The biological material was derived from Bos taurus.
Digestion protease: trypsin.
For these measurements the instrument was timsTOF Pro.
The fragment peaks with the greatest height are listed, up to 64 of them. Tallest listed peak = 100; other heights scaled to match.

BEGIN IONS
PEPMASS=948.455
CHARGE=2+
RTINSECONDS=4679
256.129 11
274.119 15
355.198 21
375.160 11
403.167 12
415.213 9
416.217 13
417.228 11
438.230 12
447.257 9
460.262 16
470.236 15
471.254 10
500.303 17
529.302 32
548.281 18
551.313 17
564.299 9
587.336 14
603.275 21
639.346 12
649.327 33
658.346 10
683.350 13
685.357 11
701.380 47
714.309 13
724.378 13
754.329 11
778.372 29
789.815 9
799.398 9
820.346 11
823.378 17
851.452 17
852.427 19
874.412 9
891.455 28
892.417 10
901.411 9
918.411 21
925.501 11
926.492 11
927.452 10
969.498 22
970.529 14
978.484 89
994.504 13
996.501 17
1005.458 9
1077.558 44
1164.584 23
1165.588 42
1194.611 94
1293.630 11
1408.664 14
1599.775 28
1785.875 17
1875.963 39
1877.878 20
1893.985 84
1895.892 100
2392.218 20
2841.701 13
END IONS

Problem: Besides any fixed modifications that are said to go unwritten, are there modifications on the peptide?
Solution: The answer is yes: carbamidomethylation on C2.

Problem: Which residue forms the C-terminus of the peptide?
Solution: Arginine (R)

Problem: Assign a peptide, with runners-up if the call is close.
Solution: LC(+57.02)TLDESVSLETMIER (confidence 0.99)

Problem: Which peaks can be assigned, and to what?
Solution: 274.119 -> b2, 375.160 -> b3, 470.236 -> b4-H2O, 548.281 -> y4, 603.275 -> b5, 649.327 -> y5, 714.309 -> b6-H2O, 778.372 -> y6, 874.412 -> y7-NH3, 891.455 -> y7, 918.411 -> b8, 978.484 -> y8, 1005.458 -> b9, 1077.558 -> y9, 1164.584 -> y10, 1293.630 -> y11, 1408.664 -> y12, 1895.892 -> p

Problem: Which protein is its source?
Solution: NIF3-like protein 1 (NIF3L1, Q05B89), residues 253 to 268.

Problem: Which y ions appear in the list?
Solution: y4, y5, y6, y7, y8, y9, y10, y11 and y12.